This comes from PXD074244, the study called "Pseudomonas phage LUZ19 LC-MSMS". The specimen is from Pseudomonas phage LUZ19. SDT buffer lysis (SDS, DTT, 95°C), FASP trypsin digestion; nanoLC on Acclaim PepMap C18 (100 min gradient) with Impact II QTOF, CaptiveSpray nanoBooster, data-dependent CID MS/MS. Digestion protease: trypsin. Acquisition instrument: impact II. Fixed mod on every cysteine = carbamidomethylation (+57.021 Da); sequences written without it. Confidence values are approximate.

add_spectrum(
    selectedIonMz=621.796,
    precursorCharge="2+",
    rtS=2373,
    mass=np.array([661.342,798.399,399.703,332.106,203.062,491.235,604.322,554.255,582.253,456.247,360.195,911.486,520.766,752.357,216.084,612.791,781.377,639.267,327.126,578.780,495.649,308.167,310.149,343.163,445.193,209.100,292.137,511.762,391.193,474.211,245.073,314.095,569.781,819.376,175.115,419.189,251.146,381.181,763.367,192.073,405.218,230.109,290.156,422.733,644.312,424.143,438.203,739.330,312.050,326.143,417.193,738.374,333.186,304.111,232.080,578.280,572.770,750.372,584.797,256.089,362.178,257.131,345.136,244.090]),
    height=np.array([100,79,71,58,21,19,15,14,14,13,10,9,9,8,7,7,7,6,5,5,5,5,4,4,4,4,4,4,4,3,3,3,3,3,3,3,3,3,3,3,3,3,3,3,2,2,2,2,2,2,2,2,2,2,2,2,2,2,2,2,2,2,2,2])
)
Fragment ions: y3 +GQR 360.195 | y4 +M 491.235 | y5 +L 604.322 | y6 +G 661.342 | y7 +H 798.399 | y7²⁺ 399.703 | y8 +I 911.486 | y8²⁺ 456.247 | y9²⁺ +E 520.766 | y10²⁺ +D 578.280 | b2 +SD 203.062 | b3 +E 332.106 | b4 +I 445.193 | b5 +H 582.253 | b6 +G 639.267 | b7 +L 752.357 | y4-NH3 474.211 | y6-NH3 644.312 | y7-NH3 781.377 | y7-NH3²⁺ 391.193 | y9-H2O²⁺ 511.762 | b3-H2O 314.095 | a3 304.111 | a4 417.193 | a5 554.255 | precursor-H2O²⁺ 612.791
Assignment: SDEIHGLMGQR, 99%
Bonds covered: 8 of 10 | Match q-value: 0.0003 | Source protein: Internal virion protein (gp37, A9J7C5) | Location: 728-738 | Organism: Pseudomonas phage | Neutral mass: 1241.577 Da | Residues whose order the peaks leave open: G9-R11